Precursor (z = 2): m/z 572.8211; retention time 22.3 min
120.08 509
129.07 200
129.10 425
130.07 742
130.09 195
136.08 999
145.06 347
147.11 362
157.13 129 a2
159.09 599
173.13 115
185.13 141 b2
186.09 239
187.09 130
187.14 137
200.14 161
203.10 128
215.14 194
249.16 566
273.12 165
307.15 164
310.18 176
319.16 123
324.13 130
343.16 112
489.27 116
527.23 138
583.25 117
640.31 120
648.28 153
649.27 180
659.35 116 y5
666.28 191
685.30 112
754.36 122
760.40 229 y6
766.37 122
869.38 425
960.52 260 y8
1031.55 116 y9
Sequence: IASLTQNEIR (confidence 75%)

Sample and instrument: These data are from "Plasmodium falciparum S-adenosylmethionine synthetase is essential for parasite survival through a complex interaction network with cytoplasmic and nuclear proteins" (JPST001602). Experimental condition: organism: Plasmodium falciparum; strain: NF54; extract: streptavidin pull-down of biotinylated proteins; method: nanoLC-MS/MS Orbitrap Exploris 480 DDA positive mode. The digestion used trypsin. Fragmentation used: HCD.